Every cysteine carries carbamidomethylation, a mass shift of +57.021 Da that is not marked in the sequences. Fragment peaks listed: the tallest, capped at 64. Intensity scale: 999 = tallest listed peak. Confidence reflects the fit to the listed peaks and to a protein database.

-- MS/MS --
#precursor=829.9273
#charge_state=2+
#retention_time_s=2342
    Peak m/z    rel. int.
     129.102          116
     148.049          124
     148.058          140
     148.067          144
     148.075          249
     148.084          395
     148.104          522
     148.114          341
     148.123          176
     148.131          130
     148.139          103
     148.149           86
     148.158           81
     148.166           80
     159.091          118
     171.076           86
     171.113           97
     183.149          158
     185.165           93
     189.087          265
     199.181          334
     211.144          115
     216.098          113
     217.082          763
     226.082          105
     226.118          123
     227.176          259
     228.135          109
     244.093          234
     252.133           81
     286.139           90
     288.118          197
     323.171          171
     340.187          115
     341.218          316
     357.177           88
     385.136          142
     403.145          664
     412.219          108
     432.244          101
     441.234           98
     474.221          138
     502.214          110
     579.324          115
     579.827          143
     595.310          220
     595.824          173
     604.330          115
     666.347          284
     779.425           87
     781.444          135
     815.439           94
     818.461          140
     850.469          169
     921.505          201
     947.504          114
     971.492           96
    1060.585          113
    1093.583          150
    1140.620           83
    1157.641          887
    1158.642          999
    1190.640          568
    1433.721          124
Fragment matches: 604.33 y5 | 818.46 y7 | 947.50 y8 | 1060.59 y9 | 1157.64 y10 | 579.32 y10 2+ | 217.08 b2 | 288.12 b3 | 403.15 b4 | 502.21 b5 | 129.10 y1-H2O | 1140.62 y10-NH3 | 385.14 b4-H2O | 189.09 a2 | 474.22 a5 | 286.14 internal-ADV | 340.19 internal-PLE | 341.22 internal-LNL | 441.23 internal-PLET | 579.83 y10 2+ 13C | 1158.64 y10 13C
Candidate: SEADVPLETLNLTEK (99%)
Bonds covered: 8 of 14 | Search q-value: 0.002 | Precursor neutral mass: 1657.840 Da | Stretches of unproven order: S1-E2, T9-L10, N11-K15

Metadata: The digest was prepared with trypsin. Instrument for these spectra: Orbitrap Fusion.